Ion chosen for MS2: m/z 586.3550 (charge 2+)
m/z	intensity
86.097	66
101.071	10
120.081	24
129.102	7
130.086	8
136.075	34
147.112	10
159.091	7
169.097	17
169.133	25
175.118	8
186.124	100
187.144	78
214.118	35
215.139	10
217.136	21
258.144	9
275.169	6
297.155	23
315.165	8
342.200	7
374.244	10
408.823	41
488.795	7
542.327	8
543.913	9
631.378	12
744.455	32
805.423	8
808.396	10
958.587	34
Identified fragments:
  147.112 y1
  275.169 y2
  374.244 y3
  631.378 y6
  744.455 y7
  958.587 y9
  214.118 b2
  315.165 b3
  129.102 y1-H2O
  130.086 y1-NH3
  258.144 y2-NH3
  297.155 b3-H2O
  186.124 a2
  187.144 int. TI-CO
  215.139 int. TI
  86.097 imm. L/I
  101.071 imm. Q
Best candidate: NVTIISGIVQK, probability 99%
Mods: none; Matched intensity: 67%; Cleavages seen: 7 of 10; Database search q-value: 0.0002; From protein: Pre-mRNA-splicing factor RSE1 (RSE1, Q04693); Location: 362-372; Taxon: Saccharomyces cerevisiae; Precursor neutral mass: 1170.695 Da; Order not fixed by the main ion series: N1-V2, S6-I8

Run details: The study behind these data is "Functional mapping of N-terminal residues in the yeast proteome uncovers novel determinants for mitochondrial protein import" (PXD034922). Sample from Saccharomyces cerevisiae. Recorded for this sample: strain: BY4741; material: cells; genotype: NAT3-protein A tagged; treatment: bait Nat3p (NatB); extract: IgG affinity purification of translating ribosomes (sel-TRAP). Peptides were generated by digestion with trypsin. Instrument = Q Exactive; fragmentation = HCD.